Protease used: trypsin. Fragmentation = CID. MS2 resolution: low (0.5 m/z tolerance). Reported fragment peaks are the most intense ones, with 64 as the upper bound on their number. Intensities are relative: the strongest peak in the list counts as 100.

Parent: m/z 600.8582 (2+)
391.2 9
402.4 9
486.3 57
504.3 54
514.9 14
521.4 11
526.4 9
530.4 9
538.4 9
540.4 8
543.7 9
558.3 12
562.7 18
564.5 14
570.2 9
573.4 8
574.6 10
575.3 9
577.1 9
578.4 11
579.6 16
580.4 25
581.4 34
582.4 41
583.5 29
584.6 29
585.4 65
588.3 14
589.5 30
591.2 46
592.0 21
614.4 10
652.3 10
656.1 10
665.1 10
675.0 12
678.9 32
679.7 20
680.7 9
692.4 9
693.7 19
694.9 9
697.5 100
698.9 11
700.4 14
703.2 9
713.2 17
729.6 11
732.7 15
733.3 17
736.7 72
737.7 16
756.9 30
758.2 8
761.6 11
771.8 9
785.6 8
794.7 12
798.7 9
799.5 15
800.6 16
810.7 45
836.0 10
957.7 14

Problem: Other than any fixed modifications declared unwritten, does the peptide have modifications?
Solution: None.

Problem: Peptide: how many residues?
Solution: Number of residues: 11.

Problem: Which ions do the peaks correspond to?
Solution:
402.4 y3
697.5 y6
810.7 y7
957.7 y8
391.2 b4
504.3 b5
700.4 b7
799.5 b8
486.3 b5-H2O
585.4 b6-H2O

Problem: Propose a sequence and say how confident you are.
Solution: TAAFLVPVLNR 0.99

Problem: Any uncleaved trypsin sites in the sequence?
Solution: None present.

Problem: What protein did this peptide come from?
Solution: RNA helicase (A0A8W8MU34), residues 361 to 371 (shared; other genes: 2).